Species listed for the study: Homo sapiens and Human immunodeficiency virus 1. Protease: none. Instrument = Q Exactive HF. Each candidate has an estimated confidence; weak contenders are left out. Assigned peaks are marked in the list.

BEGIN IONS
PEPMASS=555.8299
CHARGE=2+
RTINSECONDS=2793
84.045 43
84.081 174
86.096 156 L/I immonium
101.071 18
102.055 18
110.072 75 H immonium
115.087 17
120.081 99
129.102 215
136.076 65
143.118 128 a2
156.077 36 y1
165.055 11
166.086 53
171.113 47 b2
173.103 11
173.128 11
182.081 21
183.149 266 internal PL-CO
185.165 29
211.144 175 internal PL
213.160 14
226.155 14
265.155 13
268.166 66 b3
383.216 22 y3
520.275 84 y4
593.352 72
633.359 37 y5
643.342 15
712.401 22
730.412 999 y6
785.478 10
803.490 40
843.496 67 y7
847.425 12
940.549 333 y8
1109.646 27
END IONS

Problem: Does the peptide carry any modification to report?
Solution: No, nothing to report.

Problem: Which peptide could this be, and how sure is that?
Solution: AVPLPLHRAH (99%)

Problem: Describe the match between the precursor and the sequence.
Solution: By calculation the m/z is 555.8302, which means an error of -0.5 ppm.

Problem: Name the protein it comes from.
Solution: Alpha-2-HS-glycoprotein (AHSG, P12763, Bos taurus), residues 299 to 308.

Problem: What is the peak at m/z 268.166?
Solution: The peak at m/z 268.166 is the ion b3, which here means the first 3 residues (AVP), charge 1+.

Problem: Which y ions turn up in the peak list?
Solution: y1, y3, y4, y5, y6, y7 and y8.